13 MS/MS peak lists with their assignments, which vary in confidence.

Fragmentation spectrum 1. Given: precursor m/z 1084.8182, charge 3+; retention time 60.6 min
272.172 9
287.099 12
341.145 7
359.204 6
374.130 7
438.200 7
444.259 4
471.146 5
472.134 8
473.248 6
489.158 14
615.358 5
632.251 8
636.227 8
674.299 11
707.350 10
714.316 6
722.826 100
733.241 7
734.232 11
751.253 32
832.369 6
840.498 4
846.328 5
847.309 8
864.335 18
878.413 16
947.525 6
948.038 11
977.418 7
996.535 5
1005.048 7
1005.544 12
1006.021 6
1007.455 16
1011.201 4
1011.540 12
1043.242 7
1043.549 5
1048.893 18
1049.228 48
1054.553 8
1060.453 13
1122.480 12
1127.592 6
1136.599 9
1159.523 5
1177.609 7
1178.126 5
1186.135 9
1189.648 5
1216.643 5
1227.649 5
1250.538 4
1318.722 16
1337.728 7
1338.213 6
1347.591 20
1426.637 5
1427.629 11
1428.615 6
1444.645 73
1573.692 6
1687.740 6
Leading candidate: [Carbamidomethyl]-DNSDFDLLTVSETANEPPQDEGNSFNSPR
Probability correct: 55%
Not ruled out: D[Carbamidomethyl]NSDFDLLTVSETANEPPQDEGNSFNSPR 15%; anything else 30%
Localization is not certain.
Marked peaks (top candidate): 272.17 -> y2, 287.10 -> b2, 341.15 -> int. NEP, 359.20 -> y3, 374.13 -> b3, 438.20 -> int. NEPP, 471.15 -> b4-H2O, 472.13 -> b4-NH3, 473.25 -> y4, 489.16 -> b4, 636.23 -> b5, 674.30 -> y12++, 707.35 -> y6, 714.32 -> y13-NH3++, 722.83 -> y13++, 733.24 -> b6-H2O, 734.23 -> b6-NH3, 751.25 -> b6, 846.33 -> b7-H2O, 847.31 -> b7-NH3, 864.34 -> b7, 878.41 -> y8, 977.42 -> b8, 1007.46 -> y9, 1060.45 -> b9-H2O, 1122.48 -> y10, 1159.52 -> b10-H2O, 1250.54 -> y11, 1347.59 -> y12, 1426.64 -> y13-H2O, 1427.63 -> y13-NH3, 1444.65 -> y13, 1573.69 -> y14, 1687.74 -> y15

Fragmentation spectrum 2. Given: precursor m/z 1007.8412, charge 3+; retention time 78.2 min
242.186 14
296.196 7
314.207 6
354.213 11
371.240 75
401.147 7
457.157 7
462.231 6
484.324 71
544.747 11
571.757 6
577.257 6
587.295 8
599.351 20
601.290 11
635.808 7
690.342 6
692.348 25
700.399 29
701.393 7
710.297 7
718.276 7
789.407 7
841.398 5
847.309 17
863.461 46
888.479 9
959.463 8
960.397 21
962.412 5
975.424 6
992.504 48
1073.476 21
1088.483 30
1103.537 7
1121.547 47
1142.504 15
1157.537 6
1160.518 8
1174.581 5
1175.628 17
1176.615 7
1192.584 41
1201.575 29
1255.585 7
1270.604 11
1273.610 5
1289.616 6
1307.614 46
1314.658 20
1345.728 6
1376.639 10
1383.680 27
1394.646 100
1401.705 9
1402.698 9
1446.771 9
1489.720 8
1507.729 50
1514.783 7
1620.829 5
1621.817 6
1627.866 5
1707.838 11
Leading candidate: LKPE[Methyl]C[Carbamidomethyl]STEELLSILSDAEEYTDLPVR
Probability correct: 60%
Not ruled out: LKPEC[Carbamidomethyl]STE[Methyl]ELLSILSDAEEYTDLPVR 20%; LKPEC[Carbamidomethyl]STEE[Methyl]LLSILSDAEEYTDLPVR 5%; anything else 15%
Localization is not certain.
Marked peaks (top candidate): 242.19 -> b2, 296.20 -> int. LLS-H2O, 314.21 -> int. LLS, 354.21 -> y3-NH3, 371.24 -> y3, 401.15 -> int. PE[Methyl]C[Carbamidomethyl], 484.32 -> y4, 544.75 -> b9++, 599.35 -> y5, 601.29 -> b10++, 692.35 -> b12-H2O++, 700.40 -> y6, 718.28 -> int. PE[Methyl]C[Carbamidomethyl]STE, 863.46 -> y7, 992.50 -> y8, 1088.48 -> b9, 1103.54 -> y9-H2O, 1121.55 -> y9, 1174.58 -> y10-H2O, 1192.58 -> y10, 1201.58 -> b10, 1270.60 -> y22++, 1289.62 -> y11-H2O, 1307.61 -> y11, 1314.66 -> b11, 1376.64 -> y12-H2O, 1383.68 -> b12-H2O, 1394.65 -> y12, 1401.71 -> b12, 1402.70 -> b12 isotope, 1489.72 -> y13-H2O, 1507.73 -> y13, 1514.78 -> b13, 1620.83 -> y14, 1627.87 -> b14, 1707.84 -> y15

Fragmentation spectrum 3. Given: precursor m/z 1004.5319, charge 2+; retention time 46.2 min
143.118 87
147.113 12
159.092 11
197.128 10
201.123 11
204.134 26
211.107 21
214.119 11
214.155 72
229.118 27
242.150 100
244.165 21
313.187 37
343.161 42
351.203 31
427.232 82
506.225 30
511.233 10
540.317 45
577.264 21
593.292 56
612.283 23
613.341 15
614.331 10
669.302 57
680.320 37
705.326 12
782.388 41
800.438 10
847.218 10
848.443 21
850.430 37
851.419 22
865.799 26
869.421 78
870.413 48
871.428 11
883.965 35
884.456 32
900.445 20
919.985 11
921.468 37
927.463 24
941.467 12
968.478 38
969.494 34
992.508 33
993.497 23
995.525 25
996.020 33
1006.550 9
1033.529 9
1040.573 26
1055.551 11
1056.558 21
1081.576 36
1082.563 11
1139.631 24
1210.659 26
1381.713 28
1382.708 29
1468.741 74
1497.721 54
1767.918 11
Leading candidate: [Carbamidomethyl]-LAANISGDKLVSLGTC[Carbamidomethyl]FGK
Probability correct: 75%
Not ruled out: anything else 25%
Marked peaks: 143.12 -> a1, 147.11 -> y1, 201.12 -> int. IS, 204.13 -> y2, 214.16 -> a2, 242.15 -> b2, 313.19 -> b3, 351.20 -> y3, 427.23 -> b4, 511.23 -> y4, 540.32 -> b5, 612.28 -> y5, 669.30 -> y6, 782.39 -> y7, 848.44 -> y16++, 851.42 -> y8-H2O, 869.42 -> y8, 883.97 -> y17++, 968.48 -> y9, 995.53 -> precursor-H2O++, 996.02 -> precursor-NH3++, 1040.57 -> b10, 1081.58 -> y10, 1139.63 -> b11, 1381.71 -> y13, 1382.71 -> y13 isotope, 1468.74 -> y14

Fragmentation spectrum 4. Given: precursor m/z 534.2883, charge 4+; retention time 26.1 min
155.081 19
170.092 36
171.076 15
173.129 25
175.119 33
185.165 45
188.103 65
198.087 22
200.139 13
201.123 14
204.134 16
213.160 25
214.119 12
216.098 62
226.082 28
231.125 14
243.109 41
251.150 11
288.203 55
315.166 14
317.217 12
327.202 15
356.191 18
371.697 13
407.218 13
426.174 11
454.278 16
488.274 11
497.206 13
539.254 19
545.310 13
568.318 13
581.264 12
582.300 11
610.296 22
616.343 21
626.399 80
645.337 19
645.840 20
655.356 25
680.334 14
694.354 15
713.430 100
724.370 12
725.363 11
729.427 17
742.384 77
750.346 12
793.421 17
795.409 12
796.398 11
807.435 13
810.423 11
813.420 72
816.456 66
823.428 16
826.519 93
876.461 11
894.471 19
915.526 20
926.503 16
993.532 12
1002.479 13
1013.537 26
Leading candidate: [Carbamidomethyl]-SAVADKHELLSLASSNHLGK
Probability correct: 70%
Not ruled out: anything else 30%
Marked peaks: 188.10 -> a2, 198.09 -> b2-H2O, 204.13 -> y2, 216.10 -> b2, 315.17 -> b3, 317.22 -> y3, 371.70 -> y7++, 407.22 -> y8++, 426.17 -> int. SSNH, 454.28 -> y4, 545.31 -> y15+++, 568.32 -> y5, 655.36 -> y6, 724.37 -> y7-H2O, 725.36 -> y7-NH3, 742.38 -> y7, 795.41 -> y8-H2O, 796.40 -> y8-NH3, 813.42 -> y8, 926.50 -> y9, 1013.54 -> y10

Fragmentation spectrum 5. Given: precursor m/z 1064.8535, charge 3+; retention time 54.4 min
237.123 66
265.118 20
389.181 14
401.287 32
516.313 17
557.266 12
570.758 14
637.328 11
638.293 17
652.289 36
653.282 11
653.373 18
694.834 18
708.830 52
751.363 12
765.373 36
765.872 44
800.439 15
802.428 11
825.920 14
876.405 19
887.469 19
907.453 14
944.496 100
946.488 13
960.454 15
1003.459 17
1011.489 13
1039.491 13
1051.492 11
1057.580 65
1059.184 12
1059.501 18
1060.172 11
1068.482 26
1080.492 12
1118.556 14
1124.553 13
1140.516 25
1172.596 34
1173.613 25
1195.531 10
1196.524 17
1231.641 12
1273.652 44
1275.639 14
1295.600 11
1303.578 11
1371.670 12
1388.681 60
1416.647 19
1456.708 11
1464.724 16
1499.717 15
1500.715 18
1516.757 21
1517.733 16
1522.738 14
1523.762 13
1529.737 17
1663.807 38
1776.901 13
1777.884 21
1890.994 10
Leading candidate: TYTE[Carbamidomethyl]TVNHHYLLFQDTDLGSFHDLLR
Probability correct: 45%
Not ruled out: TYTETVNH[Carbamidomethyl]HYLLFQDTDLGSFHDLLR 15%; TYTETVNHH[Carbamidomethyl]YLLFQDTDLGSFHDLLR 5%; anything else 35%
Localization is not certain.
Marked peaks (top candidate): 237.12 -> a2, 265.12 -> b2, 401.29 -> y3, 516.31 -> y4, 570.76 -> b9++, 637.33 -> y11++, 652.29 -> b10++, 653.28 -> b5, 653.37 -> y5, 694.83 -> y12++, 708.83 -> b11++, 765.37 -> b12++, 765.87 -> b12++ isotope, 800.44 -> y6, 887.47 -> y7, 944.50 -> y8, 960.45 -> b15++, 1003.46 -> b8, 1057.58 -> y9, 1059.18 -> precursor-NH3+++, 1059.50 -> b17-H2O++, 1068.48 -> b17++, 1140.52 -> b9, 1172.60 -> y10, 1273.65 -> y11, 1303.58 -> b10, 1371.67 -> y12-NH3, 1388.68 -> y12, 1416.65 -> b11, 1464.72 -> y24++, 1499.72 -> y13-NH3, 1500.72 -> b25-H2O++, 1516.76 -> y13, 1529.74 -> b12, 1663.81 -> y14, 1776.90 -> y15

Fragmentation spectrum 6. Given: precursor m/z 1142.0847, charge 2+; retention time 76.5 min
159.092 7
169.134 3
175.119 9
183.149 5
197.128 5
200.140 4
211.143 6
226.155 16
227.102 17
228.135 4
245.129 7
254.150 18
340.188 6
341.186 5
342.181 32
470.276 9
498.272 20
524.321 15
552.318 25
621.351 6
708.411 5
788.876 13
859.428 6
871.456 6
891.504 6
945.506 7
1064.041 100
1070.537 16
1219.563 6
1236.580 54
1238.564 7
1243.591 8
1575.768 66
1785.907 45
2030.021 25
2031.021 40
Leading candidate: [Carbamidomethyl]-VPPFPLPLEPC[Carbamidomethyl]TQEFLWR
Probability correct: 40%
Not ruled out: anything else 60%
Marked peaks: 159.09 -> imm. W, 175.12 -> y1, 183.15 -> int. PL-CO, 211.14 -> int. PL, 226.16 -> a2, 227.10 -> int. EP, 245.13 -> int. PF, 254.15 -> b2, 340.19 -> int. PLE, 342.18 -> int. PPF, 470.28 -> a4, 498.27 -> b4, 552.32 -> int. PPFPL, 621.35 -> y4, 708.41 -> b6, 1064.04 -> y17++, 1219.56 -> y9-NH3, 1236.58 -> y9, 1575.77 -> y12, 1785.91 -> y14, 2030.02 -> y16, 2031.02 -> y16 isotope

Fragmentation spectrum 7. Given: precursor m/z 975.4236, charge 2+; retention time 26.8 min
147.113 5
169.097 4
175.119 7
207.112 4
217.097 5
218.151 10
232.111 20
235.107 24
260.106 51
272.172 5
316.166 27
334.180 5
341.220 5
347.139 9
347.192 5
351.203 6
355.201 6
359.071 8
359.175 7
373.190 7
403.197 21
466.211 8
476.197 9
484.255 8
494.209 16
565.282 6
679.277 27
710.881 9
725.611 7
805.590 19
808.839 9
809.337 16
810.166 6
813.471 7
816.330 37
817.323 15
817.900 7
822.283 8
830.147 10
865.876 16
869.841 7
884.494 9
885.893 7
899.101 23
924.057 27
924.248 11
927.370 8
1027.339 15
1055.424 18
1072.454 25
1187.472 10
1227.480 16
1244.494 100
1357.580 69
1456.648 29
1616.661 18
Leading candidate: FSVC[Carbamidomethyl]VLGDQQHC[Carbamidomethyl]D[Carbamidomethyl]EAK
Probability correct: 35%
Not ruled out: anything else 65%
Marked peaks: 147.11 -> y1, 207.11 -> a2, 217.10 -> b2-H2O, 218.15 -> y2, 232.11 -> int. VC[Carbamidomethyl]-CO, 235.11 -> b2, 260.11 -> int. VC[Carbamidomethyl], 316.17 -> b3-H2O, 334.18 -> b3, 347.14 -> int. SVC[Carbamidomethyl], 347.19 -> y3, 359.18 -> int. VC[Carbamidomethyl]V, 373.19 -> int. C[Carbamidomethyl]VL, 466.21 -> a4, 476.20 -> b4-H2O, 494.21 -> b4, 679.28 -> y5, 808.84 -> y13++, 809.34 -> y13++ isotope, 816.33 -> y6, 927.37 -> y7-NH3, 1055.42 -> y8-NH3, 1072.45 -> y8, 1187.47 -> y9, 1227.48 -> y10-NH3, 1244.49 -> y10, 1357.58 -> y11, 1456.65 -> y12, 1616.66 -> y13

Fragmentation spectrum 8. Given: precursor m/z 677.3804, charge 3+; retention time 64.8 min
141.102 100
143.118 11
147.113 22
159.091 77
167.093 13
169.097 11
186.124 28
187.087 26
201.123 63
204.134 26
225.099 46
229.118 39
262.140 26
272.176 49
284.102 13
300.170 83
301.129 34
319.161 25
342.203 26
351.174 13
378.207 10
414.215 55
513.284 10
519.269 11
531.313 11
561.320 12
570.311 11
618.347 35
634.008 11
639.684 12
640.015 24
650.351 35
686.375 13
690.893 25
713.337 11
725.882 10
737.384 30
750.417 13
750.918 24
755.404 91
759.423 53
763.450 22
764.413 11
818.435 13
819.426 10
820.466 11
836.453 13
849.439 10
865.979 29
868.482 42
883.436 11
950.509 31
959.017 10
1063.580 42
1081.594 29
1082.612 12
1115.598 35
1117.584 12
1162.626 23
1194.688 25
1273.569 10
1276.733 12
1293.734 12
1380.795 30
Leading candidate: IWNVHSVLNVLHSLVDK[Carbamidomethyl]
Probability correct: 55%
Not ruled out: IWNVHSVLNVLHSLVD[Carbamidomethyl]K 20%; anything else 25%
Localization is not certain.
Marked peaks (top candidate): 159.09 -> imm. W, 186.12 -> y1-H2O, 201.12 -> int. SL, 204.13 -> y1, 225.10 -> int. HS, 272.18 -> a2, 300.17 -> b2, 301.13 -> int. WN, 319.16 -> y2, 378.21 -> y6++, 414.22 -> b3, 513.28 -> b4, 531.31 -> y4, 618.35 -> y5, 639.68 -> y16+++, 640.02 -> y16+++ isotope, 650.35 -> b5, 690.89 -> y12++, 737.38 -> b6, 750.42 -> b13++, 750.92 -> y13-NH3++, 755.40 -> y6, 759.42 -> y13++, 818.44 -> b7-H2O, 819.43 -> b7-NH3, 836.45 -> b7, 865.98 -> y15++, 868.48 -> y7, 950.51 -> y16-NH3++, 959.02 -> y16++, 1063.58 -> b9, 1081.59 -> y9, 1162.63 -> b10, 1194.69 -> y10, 1276.73 -> y11-NH3, 1293.73 -> y11, 1380.80 -> y12

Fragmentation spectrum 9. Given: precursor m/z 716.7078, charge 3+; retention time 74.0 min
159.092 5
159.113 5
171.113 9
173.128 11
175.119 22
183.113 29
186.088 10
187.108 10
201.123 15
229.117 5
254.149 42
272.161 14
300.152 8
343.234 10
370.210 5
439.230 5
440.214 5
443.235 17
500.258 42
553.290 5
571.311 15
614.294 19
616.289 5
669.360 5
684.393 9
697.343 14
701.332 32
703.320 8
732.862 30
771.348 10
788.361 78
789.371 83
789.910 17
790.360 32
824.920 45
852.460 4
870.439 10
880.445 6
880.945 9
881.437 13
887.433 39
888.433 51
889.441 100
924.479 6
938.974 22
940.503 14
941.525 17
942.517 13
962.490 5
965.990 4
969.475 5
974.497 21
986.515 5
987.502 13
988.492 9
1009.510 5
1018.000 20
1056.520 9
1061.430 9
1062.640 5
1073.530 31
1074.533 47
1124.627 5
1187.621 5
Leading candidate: none found

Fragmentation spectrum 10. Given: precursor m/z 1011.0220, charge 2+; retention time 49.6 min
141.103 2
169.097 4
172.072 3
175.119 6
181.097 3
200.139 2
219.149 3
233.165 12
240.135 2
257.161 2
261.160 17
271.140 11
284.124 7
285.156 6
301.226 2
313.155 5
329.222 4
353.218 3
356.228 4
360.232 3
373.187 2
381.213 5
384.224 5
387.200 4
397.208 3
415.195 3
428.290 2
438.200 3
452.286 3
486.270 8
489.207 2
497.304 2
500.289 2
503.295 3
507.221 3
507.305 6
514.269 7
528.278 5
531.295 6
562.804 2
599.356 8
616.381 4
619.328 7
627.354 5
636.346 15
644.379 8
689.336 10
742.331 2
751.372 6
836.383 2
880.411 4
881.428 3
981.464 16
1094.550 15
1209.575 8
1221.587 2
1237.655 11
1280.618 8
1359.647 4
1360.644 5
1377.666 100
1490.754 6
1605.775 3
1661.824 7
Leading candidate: LFVGNLPADITEDEFK[Carbamidomethyl]R
Probability correct: 70%
Not ruled out: anything else 30%
Marked peaks: 141.10 -> int. PA-CO, 169.10 -> int. PA, 172.07 -> int. GN, 175.12 -> y1, 233.17 -> a2, 261.16 -> b2, 271.14 -> int. VGN, 284.12 -> int. PAD, 285.16 -> int. GNL, 360.23 -> b3, 384.22 -> int. VGNL, 397.21 -> int. LPAD, 503.30 -> a5, 507.31 -> y3, 514.27 -> b5-NH3, 531.30 -> b5, 616.38 -> a6, 619.33 -> y4-NH3, 627.35 -> b6-NH3, 636.35 -> y4, 644.38 -> b6, 689.34 -> y11++, 751.37 -> y5, 880.41 -> y6, 981.46 -> y7, 1094.55 -> y8, 1209.58 -> y9, 1280.62 -> y10, 1359.65 -> y11-H2O, 1360.64 -> y11-NH3, 1377.67 -> y11, 1490.75 -> y12, 1661.82 -> b15

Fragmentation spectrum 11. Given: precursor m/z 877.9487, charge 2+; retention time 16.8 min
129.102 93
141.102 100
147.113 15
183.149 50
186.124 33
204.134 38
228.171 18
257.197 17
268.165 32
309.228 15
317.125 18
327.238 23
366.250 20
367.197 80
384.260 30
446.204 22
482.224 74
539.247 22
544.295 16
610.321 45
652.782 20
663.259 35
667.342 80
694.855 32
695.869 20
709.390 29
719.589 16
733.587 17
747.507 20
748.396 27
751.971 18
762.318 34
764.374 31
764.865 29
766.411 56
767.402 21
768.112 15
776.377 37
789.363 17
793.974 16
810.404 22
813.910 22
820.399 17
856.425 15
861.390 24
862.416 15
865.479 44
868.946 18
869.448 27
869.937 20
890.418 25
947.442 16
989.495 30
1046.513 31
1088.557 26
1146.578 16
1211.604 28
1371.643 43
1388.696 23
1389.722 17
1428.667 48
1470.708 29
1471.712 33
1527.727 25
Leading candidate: KVVGC[Carbamidomethyl]SC[Carbamidomethyl]VVVK[Carbamidomethyl]DYGK
Probability correct: 55%
Not ruled out: KVVGC[Carbamidomethyl]SC[Carbamidomethyl]VVVKD[Carbamidomethyl]YGK 15%; anything else 30%
Localization is not certain.
Marked peaks (top candidate): 129.10 -> y1-H2O, 147.11 -> y1, 186.12 -> y2-H2O, 204.13 -> y2, 228.17 -> b2, 309.23 -> b3-H2O, 317.13 -> int. VGC[Carbamidomethyl], 327.24 -> b3, 366.25 -> b4-H2O, 367.20 -> y3, 384.26 -> b4, 446.20 -> int. SC[Carbamidomethyl]VV, 482.22 -> y4, 544.30 -> b5, 667.34 -> y5, 694.86 -> b12++, 748.40 -> y6-H2O, 764.37 -> y13++, 766.41 -> y6, 776.38 -> b13++, 813.91 -> y14++, 865.48 -> y7, 868.95 -> precursor-H2O++, 869.45 -> precursor-NH3++, 890.42 -> b8, 989.50 -> b9, 1088.56 -> b10, 1211.60 -> y10, 1371.64 -> y11, 1388.70 -> b12, 1428.67 -> y12, 1527.73 -> y13

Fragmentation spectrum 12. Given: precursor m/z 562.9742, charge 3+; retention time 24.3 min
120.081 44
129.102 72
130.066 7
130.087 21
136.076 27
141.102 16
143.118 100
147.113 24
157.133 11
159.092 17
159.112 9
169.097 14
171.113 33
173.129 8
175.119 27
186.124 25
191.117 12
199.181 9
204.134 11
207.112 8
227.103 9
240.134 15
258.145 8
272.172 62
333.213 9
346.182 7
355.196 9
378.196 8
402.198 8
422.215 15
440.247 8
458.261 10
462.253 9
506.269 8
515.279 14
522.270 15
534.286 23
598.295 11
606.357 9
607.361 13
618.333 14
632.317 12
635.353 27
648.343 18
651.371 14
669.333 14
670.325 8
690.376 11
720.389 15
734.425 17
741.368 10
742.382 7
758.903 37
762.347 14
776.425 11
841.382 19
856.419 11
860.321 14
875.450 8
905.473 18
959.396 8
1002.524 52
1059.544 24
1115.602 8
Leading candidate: GLSEK[Carbamidomethyl]LPEKWESVK
Probability correct: 55%
Not ruled out: GLSE[Carbamidomethyl]KLPEKWESVK 20%; anything else 25%
Localization is not certain.
Marked peaks (top candidate): 129.10 -> y1-H2O, 130.09 -> y1-NH3, 143.12 -> a2, 147.11 -> y1, 159.09 -> imm. W, 171.11 -> b2, 240.13 -> b3-H2O, 258.15 -> b3, 333.21 -> y3, 355.20 -> int. PEK, 402.20 -> int. SEK[Carbamidomethyl], 462.25 -> y4, 506.27 -> y12+++, 515.28 -> int. LSEK[Carbamidomethyl], 669.33 -> b11-NH3++, 758.90 -> y12++, 776.43 -> y6, 905.47 -> y7, 1002.52 -> y8, 1115.60 -> y9

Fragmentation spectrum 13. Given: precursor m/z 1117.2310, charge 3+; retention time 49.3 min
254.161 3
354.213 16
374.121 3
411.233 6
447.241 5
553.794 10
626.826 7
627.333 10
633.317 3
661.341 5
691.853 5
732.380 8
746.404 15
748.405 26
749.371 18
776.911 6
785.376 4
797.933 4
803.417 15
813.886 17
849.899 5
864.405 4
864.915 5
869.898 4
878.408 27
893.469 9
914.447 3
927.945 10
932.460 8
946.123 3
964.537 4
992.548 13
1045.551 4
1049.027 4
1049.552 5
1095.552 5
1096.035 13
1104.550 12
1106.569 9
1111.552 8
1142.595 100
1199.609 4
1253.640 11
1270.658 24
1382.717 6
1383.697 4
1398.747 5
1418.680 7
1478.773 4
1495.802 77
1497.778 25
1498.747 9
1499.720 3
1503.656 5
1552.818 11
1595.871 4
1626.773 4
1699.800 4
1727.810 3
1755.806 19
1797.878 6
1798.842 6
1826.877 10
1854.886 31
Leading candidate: RPH[Carbamidomethyl]NAIFVNFEDEEVPKQPLEAAAQTWR
Probability correct: 60%
Not ruled out: [Carbamidomethyl]-RPHNAIFVNFEDEEVPKQPLEAAAQTWR 10%; anything else 30%
Localization is not certain.
Marked peaks (top candidate): 254.16 -> b2, 354.21 -> int. PKQ, 374.12 -> int. EDE, 447.24 -> b7++, 553.79 -> b9++, 626.83 -> y11-H2O++, 627.33 -> b10++, 633.32 -> b5, 661.34 -> y5, 691.85 -> b11++, 732.38 -> y6, 746.40 -> b6, 748.41 -> y13++, 749.37 -> b12++, 797.93 -> y14++, 803.42 -> y7, 813.89 -> b13++, 869.90 -> b14-NH3++, 878.41 -> b14++, 893.47 -> b7, 914.45 -> y8-H2O, 927.95 -> b15++, 932.46 -> y8, 992.55 -> b8, 1045.55 -> y9, 1049.03 -> y18++, 1095.55 -> b18-H2O++, 1096.04 -> b18-NH3++, 1104.55 -> b18++, 1111.55 -> precursor-NH3+++, 1142.60 -> y10, 1253.64 -> b10, 1270.66 -> y11, 1382.72 -> b11, 1398.75 -> y12, 1478.77 -> y13-NH3, 1495.80 -> y13, 1626.77 -> b13, 1727.81 -> a14, 1755.81 -> b14, 1826.88 -> a15, 1854.89 -> b15

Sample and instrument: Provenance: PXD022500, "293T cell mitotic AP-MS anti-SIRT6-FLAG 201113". The analysed material came from Homo sapiens. Conditions of this sample: strain: HEK293T; material: cells; treatment: paclitaxel (mitotic arrest); time: mitosis; medium: DMEM with 10% fetal bovine serum; extract: anti-FLAG immunoprecipitation, in-gel digest. enzyme=trypsin. Spectra from Q Exactive HF, fragmentation method HCD.